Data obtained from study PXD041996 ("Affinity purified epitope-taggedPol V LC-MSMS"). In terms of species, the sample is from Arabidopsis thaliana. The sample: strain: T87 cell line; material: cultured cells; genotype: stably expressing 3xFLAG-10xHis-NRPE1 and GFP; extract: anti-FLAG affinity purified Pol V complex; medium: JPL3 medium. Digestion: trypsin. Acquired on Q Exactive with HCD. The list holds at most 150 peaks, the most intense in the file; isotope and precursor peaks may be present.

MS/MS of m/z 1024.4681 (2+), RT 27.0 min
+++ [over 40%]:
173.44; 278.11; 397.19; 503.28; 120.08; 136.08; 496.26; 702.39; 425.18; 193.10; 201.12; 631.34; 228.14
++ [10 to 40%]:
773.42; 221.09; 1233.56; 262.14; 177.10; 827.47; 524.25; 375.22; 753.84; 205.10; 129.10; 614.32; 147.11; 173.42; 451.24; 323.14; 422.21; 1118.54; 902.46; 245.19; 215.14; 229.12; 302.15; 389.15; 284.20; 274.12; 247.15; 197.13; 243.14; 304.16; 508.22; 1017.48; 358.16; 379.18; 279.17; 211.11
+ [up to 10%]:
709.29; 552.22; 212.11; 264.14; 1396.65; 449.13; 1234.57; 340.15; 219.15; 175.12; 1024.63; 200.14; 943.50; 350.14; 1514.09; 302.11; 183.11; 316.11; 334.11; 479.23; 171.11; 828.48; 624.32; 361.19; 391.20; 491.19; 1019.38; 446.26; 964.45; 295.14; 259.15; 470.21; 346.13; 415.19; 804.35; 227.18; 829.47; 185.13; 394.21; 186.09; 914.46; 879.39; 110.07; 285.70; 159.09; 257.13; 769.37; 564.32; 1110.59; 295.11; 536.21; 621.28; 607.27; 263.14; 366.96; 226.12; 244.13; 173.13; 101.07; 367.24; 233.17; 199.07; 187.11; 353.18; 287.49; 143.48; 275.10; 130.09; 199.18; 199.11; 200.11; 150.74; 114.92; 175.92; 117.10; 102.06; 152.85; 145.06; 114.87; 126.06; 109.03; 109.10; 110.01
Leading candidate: GYGFVQYDTDEAAQGAIDK
Conf.: high, 99%
Not ruled out: -
Formula: C90H130N22O33 | Mass error: +2.2 ppm | Cleavages seen: 17 of 18 | Measured neutral mass: 2046.922 Da
Matched peaks:
m/z 278.11: b_3+
m/z 397.19: a_4+
m/z 503.28: y_5+
m/z 120.08: F immonium
m/z 136.08: Y immonium
m/z 496.26: a_5+
m/z 702.39: y_7+
m/z 425.18: b_4+
m/z 193.10: a_2+
m/z 201.12: int(ID-CO)
m/z 631.34: y_6+
m/z 228.14: int(VQ)
m/z 773.42: y_8+
m/z 221.09: b_2+
m/z 1233.56: y_12+
m/z 262.14: y_2+
m/z 177.10: int(GF-CO)
m/z 524.25: b_5+
m/z 375.22: y_3+
m/z 753.84: y_14-H2O++
m/z 205.10: int(GF)
m/z 129.10: y_1-H2O+
m/z 614.32: y_6-NH3+
m/z 147.11: y_1+
m/z 1118.54: y_11+
m/z 902.46: y_9+
m/z 229.12: int(ID)
m/z 247.15: int(FV)
m/z 304.16: int(GFV)
m/z 1017.48: y_10+
m/z 1396.65: y_13+
m/z 219.15: int(FV-CO)
m/z 200.14: int(VQ-CO)
m/z 391.20: int(VQY)
m/z 446.26: y_4+
m/z 185.13: int(AI)
m/z 186.09: int(QG)
m/z 257.13: int(AQG)
m/z 244.13: y_2-H2O+
m/z 101.07: Q immonium
m/z 130.09: y_1-NH3+
m/z 200.11: int(AQ)
m/z 102.06: E immonium